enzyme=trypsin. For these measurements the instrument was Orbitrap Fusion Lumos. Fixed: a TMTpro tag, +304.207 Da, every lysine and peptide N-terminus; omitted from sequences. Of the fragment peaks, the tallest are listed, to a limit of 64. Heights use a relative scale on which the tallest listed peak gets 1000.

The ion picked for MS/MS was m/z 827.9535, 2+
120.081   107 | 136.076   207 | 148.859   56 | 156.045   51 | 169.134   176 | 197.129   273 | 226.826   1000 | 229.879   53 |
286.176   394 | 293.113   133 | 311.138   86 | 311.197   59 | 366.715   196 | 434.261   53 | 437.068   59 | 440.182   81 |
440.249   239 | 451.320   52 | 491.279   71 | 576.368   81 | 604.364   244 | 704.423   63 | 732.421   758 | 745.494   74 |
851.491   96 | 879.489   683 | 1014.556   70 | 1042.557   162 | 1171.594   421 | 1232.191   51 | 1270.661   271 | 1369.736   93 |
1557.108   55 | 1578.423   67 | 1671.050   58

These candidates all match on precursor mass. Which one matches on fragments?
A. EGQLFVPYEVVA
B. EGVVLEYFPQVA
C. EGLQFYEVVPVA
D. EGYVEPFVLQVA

Result: C, EGLQFYEVVPVA. b and y ions matched: 4 for A, 2 for B, 10 for C and 2 for D.

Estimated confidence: 0.99
Matched peaks: 120.081 imm. F | 136.076 imm. Y | 169.134 VP-CO internal | 197.129 VP internal | 286.176 y3 | 293.113 YE internal | 311.138 FY internal | 434.261 b1 | 440.182 FYE internal | 491.279 b2 | 576.368 a3 | 604.364 b3 | 704.423 a4 | 732.421 b4 | 851.491 a5 | 879.489 b5 | 1014.556 a6 | 1042.557 b6 | 1171.594 b7 | 1270.661 b8 | 1369.736 b9